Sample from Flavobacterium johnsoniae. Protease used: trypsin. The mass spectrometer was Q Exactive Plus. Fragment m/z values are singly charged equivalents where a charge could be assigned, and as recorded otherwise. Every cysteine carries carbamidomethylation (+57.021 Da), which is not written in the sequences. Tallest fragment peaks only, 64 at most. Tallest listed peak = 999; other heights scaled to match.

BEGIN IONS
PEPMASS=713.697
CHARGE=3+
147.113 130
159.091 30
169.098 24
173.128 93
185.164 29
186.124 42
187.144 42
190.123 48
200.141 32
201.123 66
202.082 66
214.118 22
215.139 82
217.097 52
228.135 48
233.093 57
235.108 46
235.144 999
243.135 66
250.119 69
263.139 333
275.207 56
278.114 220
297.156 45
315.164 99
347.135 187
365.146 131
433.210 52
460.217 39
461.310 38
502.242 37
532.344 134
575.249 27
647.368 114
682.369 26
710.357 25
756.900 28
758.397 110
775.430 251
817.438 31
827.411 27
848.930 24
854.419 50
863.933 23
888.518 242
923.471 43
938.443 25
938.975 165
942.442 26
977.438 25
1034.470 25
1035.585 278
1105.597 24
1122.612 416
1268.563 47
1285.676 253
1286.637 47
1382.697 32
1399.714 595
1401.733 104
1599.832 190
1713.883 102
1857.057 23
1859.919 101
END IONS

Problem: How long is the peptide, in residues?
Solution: 18 amino acid residues.

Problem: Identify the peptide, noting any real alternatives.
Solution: YVYNSINYSFIQDASVKK
Confidence in the match: 99%
Next best: none

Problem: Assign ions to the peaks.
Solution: 147.11 (y(1)); 173.13 (internal SI-CO); 200.14 (internal IN-CO); 201.12 (internal SI); 202.08 (internal NS); 217.10 (internal SF-H2O); 228.14 (internal IN); 235.11 (internal SF); 235.14 (a(2)); 250.12 (internal YN-CO); 263.14 (b(2)); 275.21 (y(2)); 278.11 (internal YN); 297.16 (internal NSI-H2O); 315.16 (internal NSI); 347.14 (internal YNS-H2O); 365.15 (internal YNS); 461.31 (y(4)); 532.34 (y(5)); 647.37 (y(6)); 756.90 (y(13) 2+); 758.40 (y(7)-NH3); 775.43 (y(7)); 848.93 (y(15)-NH3 2+); 888.52 (y(8)); 938.98 (y(16) 2+); 1035.59 (y(9)); 1105.60 (y(10)-NH3); 1122.61 (y(10)); 1285.68 (y(11)); 1382.70 (y(12)-NH3); 1399.71 (y(12)); 1599.83 (y(14)); 1713.88 (y(15)); 1859.92 (y(16)-NH3)

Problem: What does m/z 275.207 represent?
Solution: That peak, m/z 275.207, is y(2): the last 2 residues (KK), charge 1+.

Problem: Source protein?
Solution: adenosine deaminase (SAMN05444388_10483, A0A1M5M8I1), residues 434 to 451.